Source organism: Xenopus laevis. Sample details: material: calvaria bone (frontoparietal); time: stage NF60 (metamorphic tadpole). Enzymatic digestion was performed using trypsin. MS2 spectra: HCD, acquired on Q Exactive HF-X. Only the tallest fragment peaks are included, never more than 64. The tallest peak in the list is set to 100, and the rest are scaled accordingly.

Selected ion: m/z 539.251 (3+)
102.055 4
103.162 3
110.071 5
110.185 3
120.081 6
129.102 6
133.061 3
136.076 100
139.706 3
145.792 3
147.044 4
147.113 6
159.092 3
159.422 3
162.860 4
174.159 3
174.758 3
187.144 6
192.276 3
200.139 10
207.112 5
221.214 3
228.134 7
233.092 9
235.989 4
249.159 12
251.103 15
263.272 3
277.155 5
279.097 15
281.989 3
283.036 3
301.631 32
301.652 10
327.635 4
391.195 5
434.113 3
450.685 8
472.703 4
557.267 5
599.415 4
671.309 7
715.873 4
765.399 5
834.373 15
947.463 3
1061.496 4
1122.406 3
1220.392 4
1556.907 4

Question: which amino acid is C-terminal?
The residue is lysine (K).

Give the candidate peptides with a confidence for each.
1. YDYLNIYNGHSEK (0.99)

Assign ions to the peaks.
147.113 (y1), 557.267 (y5), 671.309 (y6), 834.373 (y7), 947.463 (y8), 1061.496 (y9), 279.097 (b2), 129.102 (y1-H2O), 251.103 (a2), 200.139 (int(LN-CO)), 228.134 (int(LN)), 249.159 (int(YL-CO)), 277.155 (int(YL)), 391.195 (int(YLN)), 102.055 (imm. E), 110.071 (imm. H), 136.076 (imm. Y)